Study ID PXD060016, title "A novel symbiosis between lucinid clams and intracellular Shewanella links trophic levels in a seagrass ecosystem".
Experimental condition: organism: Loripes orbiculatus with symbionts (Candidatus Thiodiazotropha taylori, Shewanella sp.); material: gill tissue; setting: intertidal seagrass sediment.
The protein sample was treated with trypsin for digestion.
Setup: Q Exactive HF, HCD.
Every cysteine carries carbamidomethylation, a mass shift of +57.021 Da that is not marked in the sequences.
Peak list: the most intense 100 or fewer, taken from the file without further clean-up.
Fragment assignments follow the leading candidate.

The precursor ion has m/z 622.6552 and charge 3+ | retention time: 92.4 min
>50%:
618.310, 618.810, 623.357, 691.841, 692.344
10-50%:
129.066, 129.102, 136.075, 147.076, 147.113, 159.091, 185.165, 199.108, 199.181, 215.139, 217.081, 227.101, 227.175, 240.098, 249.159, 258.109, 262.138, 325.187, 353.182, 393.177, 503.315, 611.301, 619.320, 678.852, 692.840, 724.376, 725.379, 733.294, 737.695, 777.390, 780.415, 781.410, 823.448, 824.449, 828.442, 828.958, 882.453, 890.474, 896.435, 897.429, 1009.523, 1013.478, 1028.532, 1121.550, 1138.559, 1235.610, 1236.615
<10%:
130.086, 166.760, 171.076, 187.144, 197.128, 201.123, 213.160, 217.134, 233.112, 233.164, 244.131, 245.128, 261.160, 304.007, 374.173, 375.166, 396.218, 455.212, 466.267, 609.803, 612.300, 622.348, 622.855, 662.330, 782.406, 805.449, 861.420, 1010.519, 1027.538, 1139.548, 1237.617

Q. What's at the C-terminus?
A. Lysine, written K.

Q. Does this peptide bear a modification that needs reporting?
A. No.

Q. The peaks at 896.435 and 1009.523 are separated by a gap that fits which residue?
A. The distance between the peaks is 113.088, which fits the residue mass of leucine or isoleucine (L/I), 113.084.

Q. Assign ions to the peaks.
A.
  618.310 y10++
  618.810 y10++ iso1
  691.841 y11++
  692.344 y11++ iso1
  353.182 b3-H2O
  1235.610 y10
  896.435 y7
  136.075 imm(Y)
  1009.523 y8
  240.098 b2-H2O
  227.101 internal-PE
  1236.615 y10 iso1
  129.102 y1-H2O
  258.109 b2
  199.181 internal-II-CO
  1138.559 y9
  147.113 y1
  227.175 internal-II
  781.410 y6
  692.840 y11++ iso2
  199.108 internal-PE-CO
  262.138 y2
  503.315 y4
  1121.550 y9-NH3
  1010.519 y8 iso1
  1237.617 y10 iso2
  233.164 internal-IF-CO
  130.086 y1-NH3
  782.406 y6 iso1
  261.160 internal-IF
  466.267 b4-H2O
  455.212 internal-PEID
  374.173 internal-FPE
  609.803 y10-NH3++
  245.128 internal-FP
  217.134 internal-FP-CO
  244.131 y2-H2O

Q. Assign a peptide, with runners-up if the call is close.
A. EQIIFPEIDYDKIDK
Estimated probability: 0.99
Not ruled out: none

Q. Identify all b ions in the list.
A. b2.

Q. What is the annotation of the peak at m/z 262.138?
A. The ion observed at m/z 262.138 is y2. It represents the last 2 residues (DK), charge 1+.